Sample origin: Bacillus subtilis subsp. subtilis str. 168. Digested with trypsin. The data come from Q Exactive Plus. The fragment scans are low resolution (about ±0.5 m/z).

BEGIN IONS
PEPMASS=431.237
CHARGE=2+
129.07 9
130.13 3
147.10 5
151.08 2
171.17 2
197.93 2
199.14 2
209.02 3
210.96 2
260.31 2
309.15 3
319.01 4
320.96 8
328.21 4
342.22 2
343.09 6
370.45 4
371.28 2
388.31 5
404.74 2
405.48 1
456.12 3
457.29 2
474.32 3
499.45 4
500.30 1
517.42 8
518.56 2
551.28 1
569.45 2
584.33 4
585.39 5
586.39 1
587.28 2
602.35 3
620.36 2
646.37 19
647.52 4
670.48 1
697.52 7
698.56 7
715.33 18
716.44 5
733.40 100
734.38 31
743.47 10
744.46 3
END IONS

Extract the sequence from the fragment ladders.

Precursor neutral mass is 860.459 Da (m/z 431.237, charge state 2+).

y series, C-terminal residue first, counted from water plus a proton (19.018):
y1 147.10: +128.08 = K/Q
y3 388.31: +241.21 = a gap, perhaps K/Q + L/I
y4 517.42: +129.11 = E
y5 646.37: +128.95 = E
y6 733.40: +87.03 = S
How far from the last y ion to MH+? 128.07 = K/Q

b ladder (N-terminus first), start = proton (1.007):
b(n) 474.32: +473.31 = an unassigned stretch
b(n) 602.35: +128.03 = K/Q
b(n) 715.33: +112.98 = L/I
MH+ - H2O - last b ion: 128.13 = K/Q

The matched peptide is KSEEQIK, calculated mass 860.460 Da. Note that the steps do not separate L from I or K from Q.

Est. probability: 0.99
Assignments: 129.07 is y1-H2O, 147.10 is y1, 328.21 is b3-NH3, 388.31 is y3, 474.32 is b4, 517.42 is y4, 518.56 is y4 isotope, 584.33 is b5-H2O, 602.35 is b5, 646.37 is y5, 647.52 is y5 isotope, 697.52 is b6-H2O, 715.33 is b6, 733.40 is y6, 734.38 is y6 isotope